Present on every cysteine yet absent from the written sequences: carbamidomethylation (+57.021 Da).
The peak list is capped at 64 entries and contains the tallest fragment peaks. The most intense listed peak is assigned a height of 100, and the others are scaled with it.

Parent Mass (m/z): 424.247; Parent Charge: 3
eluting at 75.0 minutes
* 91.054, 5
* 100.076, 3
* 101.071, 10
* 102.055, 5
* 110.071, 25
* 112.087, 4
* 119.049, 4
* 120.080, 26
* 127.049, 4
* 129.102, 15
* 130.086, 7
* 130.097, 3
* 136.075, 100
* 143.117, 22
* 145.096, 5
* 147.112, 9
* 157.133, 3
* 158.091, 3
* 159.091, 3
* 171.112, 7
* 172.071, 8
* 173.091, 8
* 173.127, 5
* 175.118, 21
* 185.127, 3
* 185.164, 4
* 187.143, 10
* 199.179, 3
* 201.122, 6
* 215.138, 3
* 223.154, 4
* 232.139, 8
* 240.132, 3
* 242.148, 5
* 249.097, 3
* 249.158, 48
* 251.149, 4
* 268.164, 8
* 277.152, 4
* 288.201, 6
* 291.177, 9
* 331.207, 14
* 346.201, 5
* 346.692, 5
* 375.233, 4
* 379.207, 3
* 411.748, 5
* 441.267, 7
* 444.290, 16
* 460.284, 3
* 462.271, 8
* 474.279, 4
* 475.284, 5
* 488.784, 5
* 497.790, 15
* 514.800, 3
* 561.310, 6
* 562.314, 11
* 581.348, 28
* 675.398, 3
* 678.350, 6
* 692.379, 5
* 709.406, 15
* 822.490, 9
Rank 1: YIATLQHIVGR
Estimated probability: 0.99
Molecular formula: C58H95N17O15; Calculated monoisotopic mass: 1269.7194 Da; Intensity explained: 65%; Bonds covered: 9 of 10; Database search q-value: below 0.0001; Source protein: Prolyl endopeptidase (PREP, A0A671WEK2); Measured neutral mass: 1269.719 Da
Peak labels: immonium Y at 136.08; a(2) at 249.16; y(5) at 581.35; immonium H at 110.07; y(1) at 175.12; y(4) at 444.29; y(6) at 709.41; y(9)^2 at 497.79; y(3) at 331.21; TL-CO internal at 187.14; immonium Q at 101.07; y(7) at 822.49; y(5)^2 at 291.18; y(2) at 232.14; AT internal at 173.09; y(8)^2 at 462.27; LQ internal at 242.15; y(6)-NH3 at 692.38; y(9)-H2O^2 at 488.78; AT-CO internal at 145.10; y(6)-NH3^2 at 346.69; y(7)^2 at 411.75; b(2) at 277.15; HI-CO internal at 223.15; immonium R-NH3 at 112.09; HI internal at 251.15; TL internal at 215.14; IA-CO internal at 157.13; IA internal at 185.13; LQH internal at 379.21; y(1)-NH3 at 158.09

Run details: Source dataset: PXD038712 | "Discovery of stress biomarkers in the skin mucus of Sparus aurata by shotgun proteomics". Material from Sparus aurata was analysed. Recorded for this sample: material: skin mucus; treatment: hypoxia. Digest: trypsin. The instrument in this experiment was Q Exactive.